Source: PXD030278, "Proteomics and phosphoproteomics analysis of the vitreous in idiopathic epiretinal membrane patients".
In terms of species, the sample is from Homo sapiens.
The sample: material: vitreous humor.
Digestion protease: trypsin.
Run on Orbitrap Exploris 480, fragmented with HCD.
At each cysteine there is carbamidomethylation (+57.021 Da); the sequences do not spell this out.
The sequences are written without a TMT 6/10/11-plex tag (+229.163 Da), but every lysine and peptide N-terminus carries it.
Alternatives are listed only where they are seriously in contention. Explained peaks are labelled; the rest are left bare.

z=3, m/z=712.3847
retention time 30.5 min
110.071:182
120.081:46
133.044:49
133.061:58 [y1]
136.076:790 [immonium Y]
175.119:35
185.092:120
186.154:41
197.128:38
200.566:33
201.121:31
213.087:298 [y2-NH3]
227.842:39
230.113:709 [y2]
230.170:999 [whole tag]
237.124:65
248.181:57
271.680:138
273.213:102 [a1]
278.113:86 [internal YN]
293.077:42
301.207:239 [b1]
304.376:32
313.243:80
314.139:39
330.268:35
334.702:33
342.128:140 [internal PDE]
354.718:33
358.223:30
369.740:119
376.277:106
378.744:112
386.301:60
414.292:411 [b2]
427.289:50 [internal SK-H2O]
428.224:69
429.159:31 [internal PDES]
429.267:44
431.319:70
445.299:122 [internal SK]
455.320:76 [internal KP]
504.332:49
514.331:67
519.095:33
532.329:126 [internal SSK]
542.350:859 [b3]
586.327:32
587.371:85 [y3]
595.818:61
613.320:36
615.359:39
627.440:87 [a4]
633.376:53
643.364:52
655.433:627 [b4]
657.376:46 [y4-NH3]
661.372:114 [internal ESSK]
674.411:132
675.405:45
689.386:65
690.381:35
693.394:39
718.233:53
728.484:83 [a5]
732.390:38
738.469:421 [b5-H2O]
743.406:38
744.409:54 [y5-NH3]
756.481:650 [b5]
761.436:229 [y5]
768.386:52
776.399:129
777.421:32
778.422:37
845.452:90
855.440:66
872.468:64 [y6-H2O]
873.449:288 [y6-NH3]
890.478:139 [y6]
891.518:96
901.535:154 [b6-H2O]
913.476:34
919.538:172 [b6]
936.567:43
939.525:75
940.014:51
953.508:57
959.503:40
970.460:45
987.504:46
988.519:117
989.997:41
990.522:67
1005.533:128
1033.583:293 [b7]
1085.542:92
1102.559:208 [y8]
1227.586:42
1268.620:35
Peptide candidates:
  AIQLTYNPDESSKPN [firm]
Chemical formula: C88[13C]8H153N21[15N]2O31
Calculated monoisotopic mass: 2134.1312 Da
Mass error: +0.5 ppm
Bonds covered: 12 of 14
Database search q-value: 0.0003
Source protein: Fibrinogen gamma chain (FGG, P02679)
Organism: Homo sapiens
Precursor neutral mass: 2134.132 Da
Termini: one end was not made by the enzyme
Stretches of unproven order: P8-D9